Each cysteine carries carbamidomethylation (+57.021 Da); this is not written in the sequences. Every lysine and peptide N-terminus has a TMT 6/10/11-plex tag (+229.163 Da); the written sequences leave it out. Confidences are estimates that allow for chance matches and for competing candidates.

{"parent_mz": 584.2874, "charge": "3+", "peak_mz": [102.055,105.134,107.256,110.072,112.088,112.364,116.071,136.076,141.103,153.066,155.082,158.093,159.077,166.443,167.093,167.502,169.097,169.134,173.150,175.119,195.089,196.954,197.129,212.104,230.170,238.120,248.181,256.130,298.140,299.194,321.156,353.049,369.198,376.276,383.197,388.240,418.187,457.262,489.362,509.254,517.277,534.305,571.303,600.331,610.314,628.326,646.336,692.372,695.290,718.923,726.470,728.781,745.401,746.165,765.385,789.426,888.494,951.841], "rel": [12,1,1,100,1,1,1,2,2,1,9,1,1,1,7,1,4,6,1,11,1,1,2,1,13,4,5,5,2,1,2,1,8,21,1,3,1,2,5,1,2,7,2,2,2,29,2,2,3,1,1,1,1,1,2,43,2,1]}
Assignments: [(175.119, "y1+"), (534.305, "y4+"), (692.372, "y6+"), (789.426, "y7+"), (888.494, "y8+"), (388.240, "b2+"), (158.093, "y1-NH3+"), (321.156, "y2-NH3+"), (517.277, "y4-NH3+"), (457.262, "b3-H3PO4+"), (571.303, "b4-H3PO4+"), (628.326, "b5-H3PO4+"), (765.385, "b6-H3PO4+"), (383.197, "b6-H3PO4++"), (155.082, "internal PG"), (159.077, "internal GT"), (167.093, "internal GH-CO"), (169.134, "internal VP-CO"), (195.089, "internal GH"), (197.129, "internal VP"), (238.120, "internal PGT-H2O"), (256.130, "internal PGT"), (110.072, "immonium H"), (112.088, "immonium R-NH3"), (136.076, "immonium Y"), (230.170, "whole tag")]
Possible identities:
1) SAS[Phospho]NGHVPGTPVYR (medium, 80%)
2) S[Phospho]ASNGHVPGTPVYR (very low, 15%)
Taxon: Homo sapiens
Neutral mass: 1749.840 Da

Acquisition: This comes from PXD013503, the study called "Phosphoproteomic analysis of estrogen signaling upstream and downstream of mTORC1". The sample was prepared from Homo sapiens. Mass spectrometer: Q Exactive.